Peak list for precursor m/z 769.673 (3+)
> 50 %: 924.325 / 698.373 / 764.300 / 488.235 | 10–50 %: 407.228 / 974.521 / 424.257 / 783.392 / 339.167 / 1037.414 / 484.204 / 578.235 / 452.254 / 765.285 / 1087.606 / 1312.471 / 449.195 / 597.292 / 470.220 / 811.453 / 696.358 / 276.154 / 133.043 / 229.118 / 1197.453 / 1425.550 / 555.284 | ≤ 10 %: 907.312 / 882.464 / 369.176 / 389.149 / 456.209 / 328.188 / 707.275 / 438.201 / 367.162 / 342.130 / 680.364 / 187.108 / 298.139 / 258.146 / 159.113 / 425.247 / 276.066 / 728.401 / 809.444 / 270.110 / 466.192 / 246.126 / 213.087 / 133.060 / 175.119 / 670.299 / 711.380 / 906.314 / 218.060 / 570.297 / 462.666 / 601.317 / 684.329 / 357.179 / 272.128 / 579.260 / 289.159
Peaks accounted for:
y1	175.119
y2	289.159
y3	449.195
y4	578.235
y5	707.275
y6	764.300
y7	924.325
y7^2	462.666
y8	1037.414
y9	1197.453
y10	1312.471
y11	1425.550
b2	187.108
b5	456.209
b6	555.284
b7	670.299
b8	783.392
b9	882.464
y7-18	906.314
y7-17	907.312
b5-18	438.201
a2	159.113
int PD	213.087
int C[Carbamidomethyl]G	218.060
int DI	229.118
int PDG	270.110
int DC[Carbamidomethyl]	276.066
int VDI	328.188
int PDGV	369.176
int LDC[Carbamidomethyl]	389.149
int PDGVD	484.204
int PDGVDI	597.292
immonium C(cam)	133.043
Peptide call: VSPDGVDIVLDC[Carbamidomethyl]LC[Carbamidomethyl]GEEC[Carbamidomethyl]NR [almost certain]
Molecular formula: C92H151N27O36S3 | Theoretical neutral mass: 2305.9977 Da | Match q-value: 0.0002 | Source protein: Synaptic vesicle membrane protein VAT-1 homolog-like isoform X1 (LOC113503902, A0A7E5WMD6) | Position in protein: 251-270 | Neutral mass: 2305.997 Da

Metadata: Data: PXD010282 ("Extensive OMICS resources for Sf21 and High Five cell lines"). Species in the dataset: Spodoptera frugiperda and Trichoplusia ni. Sample conditions: strain: High Five; material: cells; extract: tryptic peptides, high pH reversed-phase prefractionated; method: MaxQuant Andromeda peak list, HCD FTMS. Peptides were generated by digestion with trypsin. These are deconvoluted peaks, so an ion of higher charge, the precursor included, can appear at its 1+ m/z.